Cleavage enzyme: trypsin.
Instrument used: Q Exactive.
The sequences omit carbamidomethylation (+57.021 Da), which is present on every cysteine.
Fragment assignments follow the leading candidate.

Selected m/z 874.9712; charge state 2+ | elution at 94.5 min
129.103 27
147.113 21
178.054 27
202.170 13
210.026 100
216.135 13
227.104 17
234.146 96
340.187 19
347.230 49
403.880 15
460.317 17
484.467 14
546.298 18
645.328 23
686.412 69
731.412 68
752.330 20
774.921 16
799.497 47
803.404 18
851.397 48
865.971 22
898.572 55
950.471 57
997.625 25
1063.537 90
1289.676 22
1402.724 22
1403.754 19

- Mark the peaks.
  147.11 y(1) | 234.15 y(2) | 347.23 y(3) | 460.32 y(4) | 686.41 y(6) | 799.50 y(7) | 898.57 y(8) | 997.63 y(9) | 731.41 y(13)(2+) | 774.92 y(14)(2+) | 752.33 b(7) | 851.40 b(8) | 950.47 b(9) | 1063.54 b(10) | 645.33 b(12)(2+) | 1402.72 b(13) | 129.10 y(1)-H2O | 216.14 y(2)-H2O | 865.97 prec-H2O(2+) | 227.10 internal PE | 340.19 internal LPE

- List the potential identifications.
  LSSPDDHVVLPEIISK 0.99

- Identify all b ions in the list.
  b7, b8, b9, b10, b12 and b13.